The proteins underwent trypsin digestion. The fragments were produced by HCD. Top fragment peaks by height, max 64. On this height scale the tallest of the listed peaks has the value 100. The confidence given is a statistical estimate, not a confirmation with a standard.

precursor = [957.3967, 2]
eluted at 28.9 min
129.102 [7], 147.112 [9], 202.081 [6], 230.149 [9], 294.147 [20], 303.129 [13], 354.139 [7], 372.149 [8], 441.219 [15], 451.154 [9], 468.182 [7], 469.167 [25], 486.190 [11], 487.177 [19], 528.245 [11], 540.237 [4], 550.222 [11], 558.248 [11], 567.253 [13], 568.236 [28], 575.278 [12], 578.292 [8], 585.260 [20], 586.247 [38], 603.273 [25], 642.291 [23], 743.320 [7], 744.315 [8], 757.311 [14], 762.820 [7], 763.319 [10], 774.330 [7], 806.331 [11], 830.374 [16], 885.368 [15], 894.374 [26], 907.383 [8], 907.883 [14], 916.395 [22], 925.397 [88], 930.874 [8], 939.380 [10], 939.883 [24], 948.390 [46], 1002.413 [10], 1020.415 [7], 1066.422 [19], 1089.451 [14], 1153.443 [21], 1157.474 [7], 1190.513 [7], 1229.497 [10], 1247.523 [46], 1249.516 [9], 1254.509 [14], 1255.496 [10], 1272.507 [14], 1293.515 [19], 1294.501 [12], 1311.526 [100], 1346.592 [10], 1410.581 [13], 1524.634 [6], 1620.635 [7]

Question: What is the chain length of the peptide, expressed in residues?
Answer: Peptide length = 19 residues.

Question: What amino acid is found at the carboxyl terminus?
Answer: It is lysine (K).

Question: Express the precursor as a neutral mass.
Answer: 1912.779 Da, the result of (m/z minus 1.00728) times 2.

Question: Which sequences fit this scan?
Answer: GSGTSNVGTSGDHDNSFM(+15.99)K
Confidence: confident, 99%

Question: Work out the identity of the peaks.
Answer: 129.102 is y1-H2O | 147.112 is y1 | 202.081 is b3 | 230.149 is y2-CH4SO | 294.147 is y2 | 303.129 is b4 | 372.149 is b5-H2O | 441.219 is y3 | 486.190 is b6-H2O | 487.177 is b6-NH3 | 528.245 is y4 | 568.236 is y10-H2O 2+ | 575.278 is a7 | 578.292 is y5-CH4SO | 585.260 is b7-H2O | 586.247 is b7-NH3 | 603.273 is b7 | 642.291 is y5 | 743.320 is b9-H2O | 744.315 is b9-NH3 | 757.311 is y6 | 762.820 is y14 2+ | 763.319 is y14 2+ isotope | 806.331 is y15 2+ | 830.374 is b10-H2O | 885.368 is y17 2+ | 894.374 is y7 | 925.397 is precursor-CH4SO 2+ | 948.390 is precursor-H2O 2+ | 1002.413 is b12-H2O | 1020.415 is b12 | 1066.422 is y9 | 1089.451 is y10-CH4SO | 1153.443 is y10 | 1157.474 is b13 | 1247.523 is y12-CH4SO | 1254.509 is y11 | 1255.496 is b14-NH3 | 1272.507 is b14 | 1293.515 is y12-H2O | 1294.501 is y12-NH3 | 1311.526 is y12 | 1346.592 is y13-CH4SO | 1410.581 is y13 | 1524.634 is y14 | 1620.635 is b17

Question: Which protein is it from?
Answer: POTE ankyrin domain family member B3 (POTEB3, A0JP26), residues 74 to 92 (not unique: other genes encoding it, 1).

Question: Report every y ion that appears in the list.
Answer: y1, y2, y3, y4, y5, y6, y7, y9, y10, y11, y12, y13, y14, y15 and y17.

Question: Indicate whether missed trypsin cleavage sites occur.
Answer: None.

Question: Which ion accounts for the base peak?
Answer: m/z 1311.526 is due to y12, that is, the last 12 residues (GTSGDHDNSFMK), charge 1+.